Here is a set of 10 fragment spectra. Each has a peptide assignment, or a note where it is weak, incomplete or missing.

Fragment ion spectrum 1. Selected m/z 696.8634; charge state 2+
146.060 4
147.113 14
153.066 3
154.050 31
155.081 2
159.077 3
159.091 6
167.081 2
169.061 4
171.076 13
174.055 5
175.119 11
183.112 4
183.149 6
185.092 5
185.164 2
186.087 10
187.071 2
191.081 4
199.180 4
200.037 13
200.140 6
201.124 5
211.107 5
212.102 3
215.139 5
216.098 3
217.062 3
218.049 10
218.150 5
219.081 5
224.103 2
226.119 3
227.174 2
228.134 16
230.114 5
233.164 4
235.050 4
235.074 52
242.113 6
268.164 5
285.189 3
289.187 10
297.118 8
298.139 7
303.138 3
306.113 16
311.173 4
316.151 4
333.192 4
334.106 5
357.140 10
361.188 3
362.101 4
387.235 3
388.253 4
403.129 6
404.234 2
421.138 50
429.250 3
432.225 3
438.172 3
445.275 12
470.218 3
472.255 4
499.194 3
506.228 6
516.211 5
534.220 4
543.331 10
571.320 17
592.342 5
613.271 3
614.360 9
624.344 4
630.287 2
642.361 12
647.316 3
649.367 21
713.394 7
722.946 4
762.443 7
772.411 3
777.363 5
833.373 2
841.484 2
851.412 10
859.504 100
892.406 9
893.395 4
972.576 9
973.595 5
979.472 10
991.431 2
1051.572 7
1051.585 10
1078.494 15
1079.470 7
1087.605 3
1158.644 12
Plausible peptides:
  SM[Oxidation]ADIPLGFGVAAK, probability 99%
PTMs: oxidation on M2
Mass error: +0.3 ppm
Bonds covered: 12 of 13
Residues the ladder does not order: S1-M2
Peak labels:
147.11	y1
159.08	int AD-28
171.08	b2-64
187.07	int AD
200.14	y2-18
201.12	y2-17
217.06	b2-18
218.15	y2
219.08	int M[Oxidation]A
228.13	int GVA
235.07	b2
242.11	b3-64
268.16	int PLG
289.19	y3
306.11	b3
334.11	int M[Oxidation]AD
357.14	b4-64
361.19	int GFGV
388.25	y4
403.13	b4-18
421.14	b4
445.28	y5
472.26	int PLGFG
506.23	a5
516.21	b5-18
534.22	b5
571.32	y12-17^2+
592.34	y6
613.27	b6-18
649.37	y7
762.44	y8
859.50	y9
972.58	y10
1087.61	y11
1158.64	y12

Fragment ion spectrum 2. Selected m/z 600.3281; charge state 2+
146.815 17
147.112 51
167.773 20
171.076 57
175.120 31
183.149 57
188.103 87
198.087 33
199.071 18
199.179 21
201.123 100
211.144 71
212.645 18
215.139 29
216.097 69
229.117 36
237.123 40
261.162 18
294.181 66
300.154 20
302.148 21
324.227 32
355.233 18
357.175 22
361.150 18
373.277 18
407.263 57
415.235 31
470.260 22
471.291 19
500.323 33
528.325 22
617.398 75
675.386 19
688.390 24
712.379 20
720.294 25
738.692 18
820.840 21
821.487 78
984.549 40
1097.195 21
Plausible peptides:
  NTYGFPIIFK, probability 99%
PTMs: none
Mass error: +2.5 ppm
Bonds covered: 6 of 9
Residues the ladder does not order: N1-T2, G4-F5, P6-I7
Peak labels:
147.11	y1
188.10	a2
198.09	b2-18
199.07	b2-17
216.10	b2
294.18	y2
302.15	int GFP
324.23	int PII
361.15	b3-18
407.26	y3
415.24	int GFPI
471.29	int FPII
617.40	y5
821.49	y7
984.55	y8

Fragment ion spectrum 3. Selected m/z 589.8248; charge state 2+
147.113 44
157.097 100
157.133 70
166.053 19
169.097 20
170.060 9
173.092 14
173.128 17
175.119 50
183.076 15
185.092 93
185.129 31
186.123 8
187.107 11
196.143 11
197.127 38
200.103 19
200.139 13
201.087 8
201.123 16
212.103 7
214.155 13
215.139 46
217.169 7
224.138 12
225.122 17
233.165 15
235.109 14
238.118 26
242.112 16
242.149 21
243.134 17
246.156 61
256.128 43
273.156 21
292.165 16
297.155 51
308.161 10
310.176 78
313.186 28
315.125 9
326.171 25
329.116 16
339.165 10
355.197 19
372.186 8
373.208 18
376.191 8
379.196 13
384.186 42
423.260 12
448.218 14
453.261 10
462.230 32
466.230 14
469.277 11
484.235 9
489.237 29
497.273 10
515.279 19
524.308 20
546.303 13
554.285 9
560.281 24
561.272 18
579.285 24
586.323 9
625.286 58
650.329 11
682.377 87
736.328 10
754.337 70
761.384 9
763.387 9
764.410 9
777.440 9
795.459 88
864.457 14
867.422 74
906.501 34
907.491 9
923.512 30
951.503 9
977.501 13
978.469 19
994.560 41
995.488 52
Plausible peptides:
  SPAQLGTTIYK, probability 99%
PTMs: none
Mass error: +0.6 ppm
Bonds covered: 10 of 10
Residues the ladder does not order: none
Peak labels:
147.11	y1
157.10	a2
185.09	b2
238.12	b3-18
256.13	b3
292.17	y2-18
297.16	int PAQ
310.18	y2
313.19	y5^2+
373.21	int LGTT
384.19	b4
423.26	y3
453.26	y8-18^2+
469.28	a5
497.27	b5
524.31	y4
546.30	y10^2+
554.29	b6
682.38	y6
777.44	y7-18
795.46	y7
906.50	y8-17
923.51	y8
994.56	y9

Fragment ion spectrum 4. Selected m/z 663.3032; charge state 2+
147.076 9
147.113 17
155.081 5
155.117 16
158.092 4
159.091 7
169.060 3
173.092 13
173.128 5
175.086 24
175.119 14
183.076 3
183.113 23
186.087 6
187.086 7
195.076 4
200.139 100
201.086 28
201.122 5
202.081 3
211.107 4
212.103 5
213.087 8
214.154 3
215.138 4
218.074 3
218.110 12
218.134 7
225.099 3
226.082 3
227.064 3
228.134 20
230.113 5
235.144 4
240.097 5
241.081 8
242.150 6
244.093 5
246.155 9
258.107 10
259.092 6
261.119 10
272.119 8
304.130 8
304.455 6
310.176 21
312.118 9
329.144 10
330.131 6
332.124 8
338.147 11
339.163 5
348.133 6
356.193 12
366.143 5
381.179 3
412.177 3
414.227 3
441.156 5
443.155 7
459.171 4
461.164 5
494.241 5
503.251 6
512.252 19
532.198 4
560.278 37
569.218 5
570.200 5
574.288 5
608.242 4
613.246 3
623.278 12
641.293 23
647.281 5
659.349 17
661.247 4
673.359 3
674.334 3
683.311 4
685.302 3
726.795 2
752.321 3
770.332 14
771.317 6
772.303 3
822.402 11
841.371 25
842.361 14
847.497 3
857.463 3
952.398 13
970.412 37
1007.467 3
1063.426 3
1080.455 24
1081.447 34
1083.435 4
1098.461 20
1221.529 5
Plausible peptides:
  NLQEAEEW[Oxidation]YK, probability 90%
PTMs: oxidation on W8
Mass error: -1.3 ppm
Bonds covered: 8 of 9
Residues the ladder does not order: N1-L2
Peak labels:
147.11	y1
159.09	imm. W
173.09	int EA-28
183.08	int EA-18
200.14	a2
201.09	int EA
211.11	b2-17
214.15	int LQ-28
228.13	b2
230.11	int QE-28
240.10	int QE-18
241.08	int EE-18
242.15	int LQ
258.11	int QE
259.09	int EE
304.13	int EW[Oxidation]-28
310.18	y2
312.12	int EAE-18
329.14	int QEA
330.13	int EAE
332.12	int EW[Oxidation]
338.15	int W[Oxidation]Y-28
339.16	b3-17
356.19	b3
366.14	int W[Oxidation]Y
412.18	y6-18^2+
443.16	int EEW[Oxidation]-18
459.17	int EAEE
461.16	int EEW[Oxidation]
494.24	y3-18
512.25	y3
623.28	y4-18
641.29	y4
752.32	y5-18
770.33	y5
841.37	y6
952.40	y7-18
970.41	y7
1080.46	y8-18
1081.45	y8-17
1098.46	y8

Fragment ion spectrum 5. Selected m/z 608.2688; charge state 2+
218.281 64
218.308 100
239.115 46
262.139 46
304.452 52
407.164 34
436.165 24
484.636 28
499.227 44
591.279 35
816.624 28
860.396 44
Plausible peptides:
  PGHDLASM[Oxidation]EDK, probability 65%
Peak labels:
262.14	y2
407.16	b4
591.28	b6
860.40	y8-64

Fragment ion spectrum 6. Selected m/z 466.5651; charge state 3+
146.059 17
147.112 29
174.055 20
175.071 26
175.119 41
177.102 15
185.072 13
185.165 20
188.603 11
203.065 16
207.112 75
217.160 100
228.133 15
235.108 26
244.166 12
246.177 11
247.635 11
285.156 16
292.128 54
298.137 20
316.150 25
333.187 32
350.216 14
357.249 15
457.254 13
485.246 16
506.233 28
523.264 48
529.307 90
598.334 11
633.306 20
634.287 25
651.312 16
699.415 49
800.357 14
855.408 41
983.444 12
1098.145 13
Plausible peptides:
  DSIVQGFQW[Trp->Kynurenin]GTR, probability 90%
PTMs: oxidation to kynurenine on W9
Mass error: -0.0 ppm
Bonds covered: 7 of 11
Residues the ladder does not order: D1-S2, V4-Q5, G6-F7, G10-T11
Peak labels:
175.07	a2
175.12	y1
203.07	b2
285.16	int VQG
298.14	b3-18
316.15	b3
333.19	y3
506.23	y4-17
523.26	y4
633.31	y5-18
634.29	y5-17
651.31	y5
855.41	y7

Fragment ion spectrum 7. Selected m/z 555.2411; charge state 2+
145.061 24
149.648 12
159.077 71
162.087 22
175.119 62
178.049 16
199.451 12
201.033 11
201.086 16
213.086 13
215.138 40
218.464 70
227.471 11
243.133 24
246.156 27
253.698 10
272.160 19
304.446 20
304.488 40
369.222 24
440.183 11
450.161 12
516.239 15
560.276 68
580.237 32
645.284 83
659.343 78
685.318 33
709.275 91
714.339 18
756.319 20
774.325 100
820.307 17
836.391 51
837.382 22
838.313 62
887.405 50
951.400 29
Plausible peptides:
  SALEEEM[Oxidation]ER, probability 99%
PTMs: oxidation on M7
Mass error: -2.7 ppm
Bonds covered: 5 of 8
Residues the ladder does not order: S1-A2, E6-E8
Peak labels:
159.08	b2
175.12	y1
272.16	b3
516.24	y4-64
580.24	y4
645.28	y5-64
709.28	y5
774.33	y6-64
820.31	y6-18
838.31	y6
887.41	y7-64
951.40	y7

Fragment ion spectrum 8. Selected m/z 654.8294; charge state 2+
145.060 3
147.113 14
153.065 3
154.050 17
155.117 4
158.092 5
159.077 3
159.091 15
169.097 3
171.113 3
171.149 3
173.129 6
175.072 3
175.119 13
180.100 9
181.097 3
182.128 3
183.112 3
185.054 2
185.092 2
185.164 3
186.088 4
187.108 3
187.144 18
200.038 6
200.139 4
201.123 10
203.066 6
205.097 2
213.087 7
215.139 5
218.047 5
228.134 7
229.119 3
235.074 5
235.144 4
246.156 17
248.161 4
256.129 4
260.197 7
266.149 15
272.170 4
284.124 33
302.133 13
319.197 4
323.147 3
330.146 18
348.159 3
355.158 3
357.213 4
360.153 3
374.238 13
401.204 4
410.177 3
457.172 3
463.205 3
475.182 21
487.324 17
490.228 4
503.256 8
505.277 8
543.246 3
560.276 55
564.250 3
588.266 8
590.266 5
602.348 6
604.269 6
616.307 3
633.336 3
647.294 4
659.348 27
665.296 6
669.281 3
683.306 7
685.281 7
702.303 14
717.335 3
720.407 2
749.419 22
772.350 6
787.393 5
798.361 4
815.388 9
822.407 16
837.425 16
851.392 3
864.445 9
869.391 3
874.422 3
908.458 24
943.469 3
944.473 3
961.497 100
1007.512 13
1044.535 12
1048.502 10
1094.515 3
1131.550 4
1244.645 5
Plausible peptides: unknown

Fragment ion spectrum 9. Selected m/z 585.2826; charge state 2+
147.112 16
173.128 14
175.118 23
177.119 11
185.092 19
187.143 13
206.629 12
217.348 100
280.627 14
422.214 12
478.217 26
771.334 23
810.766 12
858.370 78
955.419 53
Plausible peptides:
  LTPSGYEW[Trp->Kynurenin]GR, probability 85%
PTMs: oxidation to kynurenine on W8
Mass error: -0.5 ppm
Bonds covered: 5 of 9
Residues the ladder does not order: L1-T2, G5-E7, W8-G9
Peak labels:
175.12	y1
185.09	int PS
187.14	a2
422.21	y3
478.22	y8^2+
771.33	y6
858.37	y7
955.42	y8

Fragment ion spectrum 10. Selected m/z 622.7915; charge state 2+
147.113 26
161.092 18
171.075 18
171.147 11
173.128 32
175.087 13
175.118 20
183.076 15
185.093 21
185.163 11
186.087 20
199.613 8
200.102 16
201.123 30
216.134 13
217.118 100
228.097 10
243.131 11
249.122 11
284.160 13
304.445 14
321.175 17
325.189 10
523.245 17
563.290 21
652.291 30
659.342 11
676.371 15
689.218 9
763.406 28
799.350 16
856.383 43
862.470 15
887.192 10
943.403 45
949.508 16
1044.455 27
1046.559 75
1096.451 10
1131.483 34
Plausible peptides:
  LSTSGFEW[Oxidation]SSK, probability 90%
PTMs: oxidation on W8
Mass error: -2.9 ppm
Bonds covered: 9 of 10
Residues the ladder does not order: none
Peak labels:
147.11	y1
173.13	a2
201.12	b2
216.13	y2-18
217.12	y2-17
284.16	b3-18
321.18	y3
523.25	y4
652.29	y5
799.35	y6
856.38	y7
943.40	y8
1044.46	y9
1131.48	y10

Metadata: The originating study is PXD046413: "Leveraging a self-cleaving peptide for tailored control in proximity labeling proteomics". Material from Homo sapiens was analysed. Digestion was done with trypsin. Which instrument? Q Exactive HF. Fragment m/z values are singly charged equivalents where a charge could be assigned, and as recorded otherwise.